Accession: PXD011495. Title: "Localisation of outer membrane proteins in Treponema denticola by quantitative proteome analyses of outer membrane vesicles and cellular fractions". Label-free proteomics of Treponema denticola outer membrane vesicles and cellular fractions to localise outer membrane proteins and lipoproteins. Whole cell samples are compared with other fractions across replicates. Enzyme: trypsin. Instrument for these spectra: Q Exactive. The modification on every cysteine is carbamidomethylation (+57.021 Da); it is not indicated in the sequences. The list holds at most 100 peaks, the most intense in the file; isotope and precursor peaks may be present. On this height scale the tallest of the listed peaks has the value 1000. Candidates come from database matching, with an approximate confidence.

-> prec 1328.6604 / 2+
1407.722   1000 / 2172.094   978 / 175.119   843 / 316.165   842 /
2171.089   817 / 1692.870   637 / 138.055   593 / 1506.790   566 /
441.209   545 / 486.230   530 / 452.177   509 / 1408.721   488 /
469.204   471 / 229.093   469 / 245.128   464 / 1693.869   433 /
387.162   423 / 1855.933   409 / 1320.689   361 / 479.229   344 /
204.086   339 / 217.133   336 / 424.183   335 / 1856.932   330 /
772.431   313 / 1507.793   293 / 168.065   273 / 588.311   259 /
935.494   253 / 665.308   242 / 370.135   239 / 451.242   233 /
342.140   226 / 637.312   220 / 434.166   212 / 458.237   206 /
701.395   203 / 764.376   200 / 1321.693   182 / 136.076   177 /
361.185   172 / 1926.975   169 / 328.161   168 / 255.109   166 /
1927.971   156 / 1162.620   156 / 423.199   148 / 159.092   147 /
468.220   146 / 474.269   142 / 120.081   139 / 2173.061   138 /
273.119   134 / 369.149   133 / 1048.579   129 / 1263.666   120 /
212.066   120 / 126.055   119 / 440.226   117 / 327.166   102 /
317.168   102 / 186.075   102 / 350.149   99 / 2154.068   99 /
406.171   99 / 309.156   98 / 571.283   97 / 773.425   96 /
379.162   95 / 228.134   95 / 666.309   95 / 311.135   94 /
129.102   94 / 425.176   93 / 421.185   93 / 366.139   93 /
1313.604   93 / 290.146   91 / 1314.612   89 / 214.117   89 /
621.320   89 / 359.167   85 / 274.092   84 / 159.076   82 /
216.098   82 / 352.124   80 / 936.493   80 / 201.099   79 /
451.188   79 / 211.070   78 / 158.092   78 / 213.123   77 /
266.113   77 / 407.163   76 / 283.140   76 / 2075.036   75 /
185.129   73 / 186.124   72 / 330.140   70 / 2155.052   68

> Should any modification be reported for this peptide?
No reportable modification.

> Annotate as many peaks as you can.
1407.722 [y13], 2172.094 [y19 isotope], 175.119 [y1], 316.165 [internal PFA], 2171.089 [y19], 1692.870 [y15], 1506.790 [y14], 486.230 [b5], 1408.721 [y13 isotope], 469.204 [b5-NH3], 229.093 [internal NN], 245.128 [internal PF], 1693.869 [y15 isotope], 387.162 [b4], 1855.933 [y16], 1320.689 [y12], 479.229 [internal PFAY], 217.133 [internal PF-CO], 1856.932 [y16 isotope], 772.431 [y7], 1507.793 [y14 isotope], 588.311 [y5], 935.494 [y8], 665.308 [internal PFAYW], 370.135 [b4-NH3], 458.237 [a5], 701.395 [y6], 764.376 [internal PFAYWV], 1321.693 [y12 isotope], 136.076 [imm. Y], 361.185 [y3], 1926.975 [y17], 328.161 [internal NNV], 255.109 [b3-H2O], 1927.971 [y17 isotope], 1162.620 [y10], 159.092 [imm. W], 468.220 [b5-H2O], 474.269 [y4], 120.081 [imm. F], 273.119 [b3], 369.149 [b4-H2O], 1048.579 [y9], 1263.666 [y11], 317.168 [internal PFA isotope], 350.149 [internal YW], 2154.068 [y19-NH3], 571.283 [y5-NH3], 228.134 [internal NL], 666.309 [internal PFAYW isotope], 421.185 [internal AYW], 290.146 [y2], 214.117 [internal NV], 359.167 [a4], 159.076 [b2], 216.098 [internal TN], 936.493 [y8 isotope], 201.099 [internal NN-CO], 158.092 [y1-NH3], 185.129 [internal AL], 186.124 [internal NV-CO], 330.140 [internal TNN]

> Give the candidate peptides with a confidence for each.
1. GTNNVPFAYWVSGTNLYALNLADR [0.99]

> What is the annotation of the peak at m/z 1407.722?
The peak at m/z 1407.722 belongs to y13, i.e. the last 13 residues (SGTNLYALNLADR), charge 1+.

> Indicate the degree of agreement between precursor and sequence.
m/z (calc) = 1328.6614; error = -0.7 ppm.

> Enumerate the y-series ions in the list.
y1, y2, y3, y4, y5, y6, y7, y8, y9, y10, y11, y12, y13, y14, y15, y16, y17 and y19.